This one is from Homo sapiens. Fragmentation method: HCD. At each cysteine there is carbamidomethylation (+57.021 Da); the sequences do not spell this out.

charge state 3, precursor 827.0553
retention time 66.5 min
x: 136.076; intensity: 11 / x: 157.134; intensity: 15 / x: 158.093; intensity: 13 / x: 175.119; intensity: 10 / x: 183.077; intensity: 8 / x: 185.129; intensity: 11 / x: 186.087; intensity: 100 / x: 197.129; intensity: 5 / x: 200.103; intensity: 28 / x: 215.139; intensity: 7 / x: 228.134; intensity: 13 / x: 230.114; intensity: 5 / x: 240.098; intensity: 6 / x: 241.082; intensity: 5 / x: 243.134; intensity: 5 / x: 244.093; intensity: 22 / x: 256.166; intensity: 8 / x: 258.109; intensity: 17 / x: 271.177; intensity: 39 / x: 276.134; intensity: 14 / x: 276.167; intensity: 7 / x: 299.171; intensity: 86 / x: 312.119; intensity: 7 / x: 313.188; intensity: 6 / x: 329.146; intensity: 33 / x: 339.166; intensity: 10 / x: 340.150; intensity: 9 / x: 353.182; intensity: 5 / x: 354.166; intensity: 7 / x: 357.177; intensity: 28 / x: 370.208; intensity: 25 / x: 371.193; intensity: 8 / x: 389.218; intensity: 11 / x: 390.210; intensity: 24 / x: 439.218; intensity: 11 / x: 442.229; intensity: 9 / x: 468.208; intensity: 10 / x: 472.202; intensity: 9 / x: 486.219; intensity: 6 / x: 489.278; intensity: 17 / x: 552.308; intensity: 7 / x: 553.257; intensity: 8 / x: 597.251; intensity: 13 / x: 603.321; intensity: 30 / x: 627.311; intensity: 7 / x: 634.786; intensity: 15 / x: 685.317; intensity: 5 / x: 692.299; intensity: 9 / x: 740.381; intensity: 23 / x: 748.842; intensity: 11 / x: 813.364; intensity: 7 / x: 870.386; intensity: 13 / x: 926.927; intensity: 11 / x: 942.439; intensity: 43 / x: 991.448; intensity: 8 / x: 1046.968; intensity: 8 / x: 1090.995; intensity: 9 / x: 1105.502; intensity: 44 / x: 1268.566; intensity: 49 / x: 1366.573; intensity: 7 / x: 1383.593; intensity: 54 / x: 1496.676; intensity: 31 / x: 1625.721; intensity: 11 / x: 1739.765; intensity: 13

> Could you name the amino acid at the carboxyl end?
Arginine, written R.

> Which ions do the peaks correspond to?
175.12 is y1; 276.17 is y2; 390.21 is y3; 489.28 is y4; 603.32 is y5; 942.44 is y8; 1105.50 is y9; 553.26 is y9++; 1268.57 is y10; 634.79 is y10++; 1383.59 is y11; 692.30 is y11++; 1496.68 is y12; 748.84 is y12++; 1625.72 is y13; 813.36 is y13++; 870.39 is y14++; 926.93 is y15++; 991.45 is y16++; 1091.00 is y18++; 186.09 is b2; 299.17 is b3; 370.21 is b4; 627.31 is b6; 1739.77 is b15; 1366.57 is y11-NH3; 1046.97 is y17-NH3++; 158.09 is a2; 271.18 is a3; 157.13 is internal AI-CO; 185.13 is internal AI; 200.10 is internal AQ; 215.14 is internal EL-CO; 228.13 is internal LN; 230.11 is internal QE-CO; 240.10 is internal QE-H2O; 243.13 is internal EL; 244.09 is internal NE; 256.17 is internal AIA; 258.11 is internal QE; 313.19 is internal IAQ; 329.15 is internal AQE; 339.17 is internal ELN-H2O; 353.18 is internal QEL-H2O; 357.18 is internal ELN; 371.19 is internal QEL; 442.23 is internal IAQE; 472.20 is internal NELD; 486.22 is internal ELNE; 136.08 is immonium Y

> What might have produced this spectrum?
1. [Carbamyl]-AAIAQELNELDYYDSHNVNTR, 99%

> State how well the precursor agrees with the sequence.
The theoretical value, m/z 827.0543, yields a relative error of +1.2 ppm.

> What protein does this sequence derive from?
Alpha-actinin-4 (ACTN4, O43707), residues 474 to 494.